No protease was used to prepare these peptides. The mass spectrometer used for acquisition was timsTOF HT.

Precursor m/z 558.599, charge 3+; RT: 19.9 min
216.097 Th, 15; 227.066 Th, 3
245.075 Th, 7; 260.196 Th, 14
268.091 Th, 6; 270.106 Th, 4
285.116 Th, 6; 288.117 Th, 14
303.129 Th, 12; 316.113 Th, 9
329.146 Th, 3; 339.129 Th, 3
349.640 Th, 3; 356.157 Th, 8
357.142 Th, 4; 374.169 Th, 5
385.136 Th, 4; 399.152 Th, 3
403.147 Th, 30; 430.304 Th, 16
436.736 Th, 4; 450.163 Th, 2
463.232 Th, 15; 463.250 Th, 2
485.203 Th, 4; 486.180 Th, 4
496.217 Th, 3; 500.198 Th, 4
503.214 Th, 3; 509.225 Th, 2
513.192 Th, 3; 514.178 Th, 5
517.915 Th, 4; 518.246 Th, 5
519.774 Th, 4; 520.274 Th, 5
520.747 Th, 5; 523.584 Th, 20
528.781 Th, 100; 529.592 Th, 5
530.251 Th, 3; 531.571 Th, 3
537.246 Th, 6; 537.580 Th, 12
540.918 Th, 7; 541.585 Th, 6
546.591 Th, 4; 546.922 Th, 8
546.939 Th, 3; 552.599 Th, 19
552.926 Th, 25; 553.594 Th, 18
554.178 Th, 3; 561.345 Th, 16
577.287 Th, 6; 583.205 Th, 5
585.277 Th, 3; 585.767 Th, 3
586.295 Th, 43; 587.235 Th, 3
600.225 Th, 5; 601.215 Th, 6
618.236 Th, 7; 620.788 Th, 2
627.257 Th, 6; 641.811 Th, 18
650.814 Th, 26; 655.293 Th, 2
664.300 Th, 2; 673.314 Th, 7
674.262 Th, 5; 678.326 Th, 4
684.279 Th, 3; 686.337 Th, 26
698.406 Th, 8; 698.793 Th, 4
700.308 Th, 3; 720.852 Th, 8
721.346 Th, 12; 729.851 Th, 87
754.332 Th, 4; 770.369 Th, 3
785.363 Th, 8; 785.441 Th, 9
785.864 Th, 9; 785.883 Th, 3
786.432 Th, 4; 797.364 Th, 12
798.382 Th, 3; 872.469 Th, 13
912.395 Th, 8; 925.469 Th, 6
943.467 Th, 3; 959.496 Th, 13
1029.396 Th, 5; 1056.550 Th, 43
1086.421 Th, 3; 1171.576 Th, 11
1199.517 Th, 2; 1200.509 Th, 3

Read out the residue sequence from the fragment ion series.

For the precursor at m/z 558.599 in charge state 3+, the neutral mass is 1672.775 Da.

y ladder, read from the C-terminal end, beginning with water plus a proton (19.018):
y2 260.196: +241.178 = a gap (could be K + L/I, in either order)
y4 430.304: +170.108 = a gap (could be A + V, or G + L/I, in either order)
y5 561.345: +131.041 = M
y6 698.406: +137.061 = H
y7 785.441: +87.035 = S
y8 872.469: +87.028 = S
y9 959.496: +87.027 = S
y10 1056.550: +97.054 = P
y11 1171.576: +115.026 = D
Gap between the last y ion and the whole peptide (MH+): 502.21 = a gap that this step does not resolve

b ions, from the N-terminus, starting at a proton (1.007):
b2 216.097: +215.090 = a gap (could be N + T, or Q + S, in either order)
b3 303.129: +87.032 = S
b4 374.169: +71.040 = A
b5 503.214: +129.045 = E
b6 618.236: +115.022 = D

The steps fix {215.090}SAEDPSSSHM{170.108}{241.178}, where a mass stands for residues that they leave open.

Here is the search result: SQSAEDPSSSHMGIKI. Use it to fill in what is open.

215.090 Da is SQ, whose residues add up to 215.091.
170.108 Da is GI, whose residues add up to 170.106.
241.178 Da is KI, whose residues add up to 241.179.
The whole peptide comes to 1672.773 Da, against 1672.775 measured.

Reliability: confident, 99%
What each peak is: b(2) = 216.097, y(2) = 260.196, b(3)-18 = 285.116, b(3) = 303.129, AED internal = 316.113, b(4)-18 = 356.157, b(4)-17 = 357.142, b(4) = 374.169, SAED internal = 403.147, y(4) = 430.304, y(8)^2 = 436.736, b(5)-18 = 485.203, b(5)-17 = 486.180, PSSSH internal = 496.217, b(5) = 503.214, y(10)-18^2 = 519.774, y(10)-17^2 = 520.274, y(10)^2 = 528.781, y(15)^3 = 529.592, precursor-18^3 = 552.599, precursor-17^3 = 552.926, y(5) = 561.345, y(11)-18^2 = 577.287, y(11)^2 = 586.295, b(6)-18 = 600.225, b(6)-17 = 601.215, b(6) = 618.236, PSSSHM internal = 627.257, y(12)-18^2 = 641.811, y(12)^2 = 650.814, y(13)^2 = 686.337, y(6) = 698.406, b(14)-18^2 = 698.793, y(14)-18^2 = 720.852, y(14)-17^2 = 721.346, y(14)^2 = 729.851, y(15)-17^2 = 785.363, y(7) = 785.441, y(15)-17^2 M+1 = 785.864, y(8) = 872.469, y(9) = 959.496, y(10) = 1056.550, y(11) = 1171.576